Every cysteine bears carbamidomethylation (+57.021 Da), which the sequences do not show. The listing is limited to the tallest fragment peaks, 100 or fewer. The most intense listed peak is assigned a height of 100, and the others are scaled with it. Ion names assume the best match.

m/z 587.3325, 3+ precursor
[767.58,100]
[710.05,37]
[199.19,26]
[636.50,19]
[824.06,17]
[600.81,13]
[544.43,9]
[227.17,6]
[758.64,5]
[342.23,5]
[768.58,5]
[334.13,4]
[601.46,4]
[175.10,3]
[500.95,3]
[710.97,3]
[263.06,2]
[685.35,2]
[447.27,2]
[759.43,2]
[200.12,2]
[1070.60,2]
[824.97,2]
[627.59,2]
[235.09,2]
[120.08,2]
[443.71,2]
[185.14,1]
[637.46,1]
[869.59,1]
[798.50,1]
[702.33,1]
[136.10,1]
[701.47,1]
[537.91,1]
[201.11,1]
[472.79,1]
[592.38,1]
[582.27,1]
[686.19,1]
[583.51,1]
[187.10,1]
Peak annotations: y1 at 175.10; y9^2+ at 500.95; y9^3+ at 334.13; y10^2+ at 544.43; y11^2+ at 600.81; y12^2+ at 636.50; y13^2+ at 710.05; y14^2+ at 767.58; y15^2+ at 824.06; b2 at 227.17; b3 at 342.23; y6-NH3 at 685.35; y14-H2O^2+ at 758.64; a2 at 199.19; y6-NH3 13C at 686.19
What it could be:
  IIDFALSNAINSGIRR	85%
  IIDFALSNALNSGIRR	15%
Chemical formula: C77H130N24O23
Matched intensity: 84%
Cleavages seen: 8 of 15
Residues whose order the peaks leave open: N8-R15

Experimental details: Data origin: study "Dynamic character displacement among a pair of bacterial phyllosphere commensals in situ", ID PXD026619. Organisms in this study: Rhizobium sp. Leaf68 and Sphingomonas sp. Leaf257. The sample was digested using trypsin. Instrument = Orbitrap Fusion; fragmentation = HCD. Expect fragment mass errors of up to 0.5 m/z.